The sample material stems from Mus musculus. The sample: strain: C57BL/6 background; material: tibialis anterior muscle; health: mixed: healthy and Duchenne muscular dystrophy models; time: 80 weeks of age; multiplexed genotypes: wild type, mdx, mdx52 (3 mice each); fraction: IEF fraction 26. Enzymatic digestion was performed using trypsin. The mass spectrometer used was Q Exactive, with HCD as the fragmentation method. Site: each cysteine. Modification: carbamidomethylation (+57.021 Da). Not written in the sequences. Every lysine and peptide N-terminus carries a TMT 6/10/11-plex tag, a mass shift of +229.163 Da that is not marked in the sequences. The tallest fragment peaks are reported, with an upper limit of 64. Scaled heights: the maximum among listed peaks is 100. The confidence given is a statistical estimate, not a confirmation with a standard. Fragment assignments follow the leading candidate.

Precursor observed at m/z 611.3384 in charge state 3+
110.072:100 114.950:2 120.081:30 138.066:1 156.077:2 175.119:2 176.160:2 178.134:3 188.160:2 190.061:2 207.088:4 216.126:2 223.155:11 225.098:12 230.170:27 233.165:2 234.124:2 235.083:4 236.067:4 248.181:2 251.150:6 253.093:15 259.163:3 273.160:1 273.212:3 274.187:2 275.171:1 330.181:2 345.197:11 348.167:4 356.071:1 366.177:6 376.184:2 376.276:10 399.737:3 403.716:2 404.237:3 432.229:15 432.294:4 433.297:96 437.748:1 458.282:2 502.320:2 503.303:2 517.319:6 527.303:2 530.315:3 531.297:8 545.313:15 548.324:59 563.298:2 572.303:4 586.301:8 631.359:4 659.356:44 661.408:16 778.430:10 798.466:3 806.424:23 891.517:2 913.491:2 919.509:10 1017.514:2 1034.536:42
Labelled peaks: 376.28 is y_1 +K; 433.30 is y_2 +G; 548.32 is y_3 +N[Deamidated]; 661.41 is y_4 +I; 798.47 is y_5 +H; 399.74 is y_5(2+); 913.49 is y_6 +D; 345.20 is b_1 +D; 432.23 is b_2 +S; 545.31 is b_3 +I; 659.36 is b_4 +N; 806.42 is b_5 +F; 919.51 is b_6 +L; 1034.54 is b_7 +D; 586.30 is b_8(2+) +H; 530.32 is y_3-H2O; 531.30 is y_3-NH3; 527.30 is b_3-H2O; 1017.51 is b_7-NH3; 404.24 is a_2; 517.32 is a_3; 631.36 is a_4; 778.43 is a_5; 891.52 is a_6; 223.16 is int. HI-CO; 225.10 is int. DH-CO; 251.15 is int. HI; 253.09 is int. DH; 366.18 is int. LDH; 376.18 is int. FLD; 110.07 is Imm-H; 120.08 is Imm-F; 230.17 is whole tag
Peptide call: DSINFLDHIN[Deamidated]GK, secure
Modifications: deamidation on N10
Molecular formula: C76[13C]8H132N18[15N]2O25
Bond coverage: 11 of 11
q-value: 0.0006
Protein's organism: Mus musculus